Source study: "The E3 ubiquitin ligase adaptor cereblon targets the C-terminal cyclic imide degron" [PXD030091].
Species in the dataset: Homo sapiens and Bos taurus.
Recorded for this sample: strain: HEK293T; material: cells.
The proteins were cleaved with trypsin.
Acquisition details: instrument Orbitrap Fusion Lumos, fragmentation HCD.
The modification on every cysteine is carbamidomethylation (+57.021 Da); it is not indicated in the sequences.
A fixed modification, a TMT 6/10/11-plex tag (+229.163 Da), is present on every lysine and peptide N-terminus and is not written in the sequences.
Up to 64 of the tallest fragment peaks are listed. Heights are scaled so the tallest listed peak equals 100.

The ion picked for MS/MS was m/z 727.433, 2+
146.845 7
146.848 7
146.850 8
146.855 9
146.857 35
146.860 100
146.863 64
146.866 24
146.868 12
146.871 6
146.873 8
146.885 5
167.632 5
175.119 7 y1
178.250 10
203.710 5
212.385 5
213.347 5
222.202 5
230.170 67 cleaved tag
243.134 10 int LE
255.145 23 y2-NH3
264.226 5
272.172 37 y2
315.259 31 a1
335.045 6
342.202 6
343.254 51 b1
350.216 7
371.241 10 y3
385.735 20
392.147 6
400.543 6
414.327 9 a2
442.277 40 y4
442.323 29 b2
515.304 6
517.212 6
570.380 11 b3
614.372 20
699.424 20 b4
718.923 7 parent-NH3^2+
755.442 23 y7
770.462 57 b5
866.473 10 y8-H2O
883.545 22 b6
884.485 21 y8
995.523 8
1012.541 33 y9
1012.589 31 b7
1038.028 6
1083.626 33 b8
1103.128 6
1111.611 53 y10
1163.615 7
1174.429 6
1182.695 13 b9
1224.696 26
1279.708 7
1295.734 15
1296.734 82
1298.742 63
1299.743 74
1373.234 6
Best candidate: LVQEALEAVPR, probability 99%
PTMs: only the fixed ones; Theoretical neutral mass: 1452.8503 Da; Cleavages seen: 10 of 10; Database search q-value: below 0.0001; Species: Homo sapiens; Neutral mass: 1452.851 Da